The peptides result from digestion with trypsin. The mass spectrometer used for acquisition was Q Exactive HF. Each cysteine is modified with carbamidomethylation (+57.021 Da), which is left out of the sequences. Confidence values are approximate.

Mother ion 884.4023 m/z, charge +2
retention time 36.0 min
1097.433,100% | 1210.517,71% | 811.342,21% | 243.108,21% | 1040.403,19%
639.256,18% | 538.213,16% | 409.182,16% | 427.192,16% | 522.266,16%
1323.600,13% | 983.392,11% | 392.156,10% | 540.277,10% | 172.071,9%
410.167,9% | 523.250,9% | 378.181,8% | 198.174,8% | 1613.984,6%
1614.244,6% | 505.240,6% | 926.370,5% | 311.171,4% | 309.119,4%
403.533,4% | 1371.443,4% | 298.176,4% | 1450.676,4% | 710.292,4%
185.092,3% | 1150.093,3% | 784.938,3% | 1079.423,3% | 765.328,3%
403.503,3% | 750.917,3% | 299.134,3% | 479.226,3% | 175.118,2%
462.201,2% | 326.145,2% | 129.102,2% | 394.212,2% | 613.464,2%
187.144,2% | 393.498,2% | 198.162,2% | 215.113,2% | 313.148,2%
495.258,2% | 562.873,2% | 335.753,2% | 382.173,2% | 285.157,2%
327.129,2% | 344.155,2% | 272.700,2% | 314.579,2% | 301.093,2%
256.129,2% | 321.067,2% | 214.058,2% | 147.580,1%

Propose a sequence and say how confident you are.
NGATTIIGGGDTATCCAK, probability 99%

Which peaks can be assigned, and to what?
y1-H2O at 129.10, b2 at 172.07, a3 at 215.11, b3 at 243.11, int IGGG at 285.16, int CC at 321.07, b4-H2O at 326.15, b4-NH3 at 327.13, b4 at 344.16, y3 at 378.18, b5-H2O at 427.19, y4 at 538.21, b6-H2O at 540.28, y5 at 639.26, y6 at 710.29, y7 at 811.34, y8 at 926.37, y9 at 983.39, y10 at 1040.40, y11-H2O at 1079.42, y11 at 1097.43, y12 at 1210.52, y13 at 1323.60